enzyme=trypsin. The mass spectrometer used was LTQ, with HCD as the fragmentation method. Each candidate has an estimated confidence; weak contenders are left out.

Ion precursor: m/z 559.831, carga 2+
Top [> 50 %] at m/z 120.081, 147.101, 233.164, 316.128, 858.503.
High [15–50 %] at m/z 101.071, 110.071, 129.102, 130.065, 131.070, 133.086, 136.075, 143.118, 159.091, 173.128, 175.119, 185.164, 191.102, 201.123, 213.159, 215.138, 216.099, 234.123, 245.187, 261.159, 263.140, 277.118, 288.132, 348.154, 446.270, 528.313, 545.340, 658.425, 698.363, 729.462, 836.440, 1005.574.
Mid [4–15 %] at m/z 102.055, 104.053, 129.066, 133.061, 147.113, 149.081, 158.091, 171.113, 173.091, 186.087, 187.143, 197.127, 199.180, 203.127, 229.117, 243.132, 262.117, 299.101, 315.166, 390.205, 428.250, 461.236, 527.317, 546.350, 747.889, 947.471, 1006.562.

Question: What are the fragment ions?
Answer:
102.055 → imm E
120.081 → imm F
158.091 → y1-NH3
175.119 → y1
233.164 → a2
261.159 → b2
348.154 → internal-FEA
390.205 → b3
446.270 → y4
461.236 → b4
528.313 → y5-NH3
545.340 → y5
658.425 → y6
729.462 → y7
858.503 → y8
1005.574 → y9

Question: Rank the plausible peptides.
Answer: IFEALVGTLR
Estimated probability: 99%
Alternative assignments: n/a